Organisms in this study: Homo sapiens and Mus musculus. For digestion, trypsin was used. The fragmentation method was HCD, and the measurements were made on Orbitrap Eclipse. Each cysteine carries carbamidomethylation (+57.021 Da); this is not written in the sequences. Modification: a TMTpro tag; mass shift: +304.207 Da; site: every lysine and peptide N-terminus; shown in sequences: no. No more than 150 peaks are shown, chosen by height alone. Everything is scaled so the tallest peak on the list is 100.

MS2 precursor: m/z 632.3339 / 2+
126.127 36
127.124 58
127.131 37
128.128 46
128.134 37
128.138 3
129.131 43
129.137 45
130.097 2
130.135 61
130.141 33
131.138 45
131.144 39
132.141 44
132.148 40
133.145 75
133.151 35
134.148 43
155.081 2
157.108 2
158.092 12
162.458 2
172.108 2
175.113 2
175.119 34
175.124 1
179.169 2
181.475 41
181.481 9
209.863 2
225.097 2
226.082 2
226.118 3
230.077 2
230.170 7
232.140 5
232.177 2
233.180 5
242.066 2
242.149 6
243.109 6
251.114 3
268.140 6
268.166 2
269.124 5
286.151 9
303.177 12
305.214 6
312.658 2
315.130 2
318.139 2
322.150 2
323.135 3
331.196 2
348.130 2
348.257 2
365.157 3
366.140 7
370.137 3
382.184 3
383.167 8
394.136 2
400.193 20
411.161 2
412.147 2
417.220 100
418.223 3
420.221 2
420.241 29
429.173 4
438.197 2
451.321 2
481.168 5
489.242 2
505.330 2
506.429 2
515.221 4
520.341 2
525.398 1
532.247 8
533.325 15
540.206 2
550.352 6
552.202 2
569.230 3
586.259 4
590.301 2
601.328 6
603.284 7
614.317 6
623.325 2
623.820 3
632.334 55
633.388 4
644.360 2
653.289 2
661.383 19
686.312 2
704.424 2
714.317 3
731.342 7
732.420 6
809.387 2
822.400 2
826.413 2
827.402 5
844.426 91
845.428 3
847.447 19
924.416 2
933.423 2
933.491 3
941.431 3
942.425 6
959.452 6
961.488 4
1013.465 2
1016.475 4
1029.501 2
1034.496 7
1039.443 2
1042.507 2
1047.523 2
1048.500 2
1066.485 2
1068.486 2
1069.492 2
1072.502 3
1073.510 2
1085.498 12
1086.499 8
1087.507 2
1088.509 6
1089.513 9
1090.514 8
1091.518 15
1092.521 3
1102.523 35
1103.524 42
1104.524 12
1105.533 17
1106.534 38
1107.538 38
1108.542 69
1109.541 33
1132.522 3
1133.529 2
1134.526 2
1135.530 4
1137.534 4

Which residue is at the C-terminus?
Arginine [R].

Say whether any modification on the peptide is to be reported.
No modifications to list.

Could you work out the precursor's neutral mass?
By the relation M = (m/z − 1.00728) × 2, M is 1262.653 Da.

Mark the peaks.
175.119 is y1; 303.177 is y2; 417.220 is y3; 532.247 is y4; 603.284 is y5; 731.342 is y6; 844.426 is y7; 420.241 is b1; 533.325 is b2; 661.383 is b3; 732.420 is b4; 847.447 is b5; 961.488 is b6; 157.108 is y1-H2O; 158.092 is y1-NH3; 286.151 is y2-NH3; 400.193 is y3-NH3; 515.221 is y4-NH3; 586.259 is y5-NH3; 714.317 is y6-NH3; 826.413 is y7-H2O; 827.402 is y7-NH3; 644.360 is b3-NH3; 505.330 is a2; 704.424 is a4; 933.491 is a6; 623.325 is precursor-H2O²⁺; 623.820 is precursor-NH3²⁺; 632.334 is precursor²⁺; 230.077 is internal DN; 242.149 is internal LQ; 243.109 is internal NQ; 315.130 is internal QAD; 429.173 is internal QADN; 305.214 is tag ion; 126.127 is tag reporter; 127.124 is tag reporter; 127.131 is tag reporter; 128.128 is tag reporter; 128.134 is tag reporter; 128.138 is tag reporter; 129.131 is tag reporter; 129.137 is tag reporter; 130.135 is tag reporter; 130.141 is tag reporter; 131.138 is tag reporter; 131.144 is tag reporter; 132.141 is tag reporter; 132.148 is tag reporter; 133.145 is tag reporter; 133.151 is tag reporter; 134.148 is tag reporter; 418.223 is y3 13C; 845.428 is y7 13C

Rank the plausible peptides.
DLQADNQR (confidence 99%)

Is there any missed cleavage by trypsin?
No missed cleavages.

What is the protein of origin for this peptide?
Nuclear distribution protein nudE-like 1 (NDEL1, Q9GZM8, Homo sapiens), residues 64 to 71; the same sequence is also encoded elsewhere (other genes: 1).

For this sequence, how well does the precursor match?
Calculated m/z: 632.3343; error: -0.6 ppm.

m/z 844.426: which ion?
The ion y7 accounts for m/z 844.426: the last 7 residues (LQADNQR), charge 1+.